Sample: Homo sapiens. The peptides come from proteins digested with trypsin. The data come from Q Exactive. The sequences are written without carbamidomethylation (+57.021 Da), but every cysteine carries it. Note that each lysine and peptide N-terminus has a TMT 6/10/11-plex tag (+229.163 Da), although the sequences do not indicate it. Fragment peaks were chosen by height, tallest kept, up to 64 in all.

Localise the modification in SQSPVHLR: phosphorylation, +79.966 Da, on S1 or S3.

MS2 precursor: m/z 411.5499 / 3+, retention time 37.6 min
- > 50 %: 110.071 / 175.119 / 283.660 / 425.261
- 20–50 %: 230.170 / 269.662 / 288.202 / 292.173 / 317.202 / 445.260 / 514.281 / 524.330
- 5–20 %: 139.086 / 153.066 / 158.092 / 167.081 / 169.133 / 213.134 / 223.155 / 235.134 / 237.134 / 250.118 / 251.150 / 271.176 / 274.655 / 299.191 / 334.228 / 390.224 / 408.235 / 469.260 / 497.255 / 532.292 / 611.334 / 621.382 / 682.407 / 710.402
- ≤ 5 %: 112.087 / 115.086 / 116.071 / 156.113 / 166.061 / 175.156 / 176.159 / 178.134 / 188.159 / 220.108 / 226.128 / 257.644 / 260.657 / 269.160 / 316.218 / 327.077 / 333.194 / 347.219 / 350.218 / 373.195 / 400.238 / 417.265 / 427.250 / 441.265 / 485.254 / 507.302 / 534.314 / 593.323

Supporting ion data: b1 at 317.202 and b2 at 445.260. Fit: S3, not S1. The residue carrying it is S3: SQS(+79.97)PVHLR.

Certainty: very high, 99%
Fragment annotation:
110.071 → H immonium
112.087 → R-NH3 immonium
158.092 → y1-NH3
175.119 → y1
213.134 → y3(2+)
223.155 → internal-HL-CO
230.170 → whole tag
237.134 → internal-VH
251.150 → internal-HL
271.176 → y2-NH3
288.202 → y2
317.202 → b1
350.218 → internal-VHL
408.235 → y3-NH3
417.265 → a2
425.261 → y3
427.250 → b2-H2O
445.260 → b2
507.302 → y4-NH3
514.281 → b3-H3PO4
524.330 → y4
611.334 → b4-H3PO4
621.382 → y5
710.402 → b5-H3PO4